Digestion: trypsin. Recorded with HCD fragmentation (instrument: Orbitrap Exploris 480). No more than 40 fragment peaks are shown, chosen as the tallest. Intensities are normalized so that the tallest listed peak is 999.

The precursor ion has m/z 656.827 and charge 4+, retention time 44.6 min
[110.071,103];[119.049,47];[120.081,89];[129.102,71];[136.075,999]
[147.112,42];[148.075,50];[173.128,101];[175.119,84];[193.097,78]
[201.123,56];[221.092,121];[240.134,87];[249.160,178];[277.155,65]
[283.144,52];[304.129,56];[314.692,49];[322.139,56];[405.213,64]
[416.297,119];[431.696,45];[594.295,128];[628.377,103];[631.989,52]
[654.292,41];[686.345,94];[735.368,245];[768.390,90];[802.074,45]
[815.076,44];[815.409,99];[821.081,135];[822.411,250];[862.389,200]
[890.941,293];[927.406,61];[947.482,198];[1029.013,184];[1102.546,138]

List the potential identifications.
YGTVFYLHC[+57.0215]NLERDEVPDKLR
P(correct): 99%
Next best: -

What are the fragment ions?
{"175.12": "y1", "416.30": "y3", "628.38": "y5", "314.69": "y5(2+)", "822.41": "y13(2+)", "890.94": "y14(2+)", "594.30": "y14(3+)", "947.48": "y15(2+)", "631.99": "y15(3+)", "1029.01": "y16(2+)", "686.35": "y16(3+)", "1102.55": "y17(2+)", "735.37": "y17(3+)", "768.39": "y18(3+)", "802.07": "y19(3+)", "821.08": "y20(3+)", "221.09": "b2", "322.14": "b3", "304.13": "b3-H2O", "193.10": "a2", "173.13": "internal-TV-CO", "201.12": "internal-TV", "249.16": "internal-YL-CO", "277.16": "internal-YL", "405.21": "internal-GTVF", "110.07": "imm(H)", "120.08": "imm(F)", "136.08": "imm(Y)"}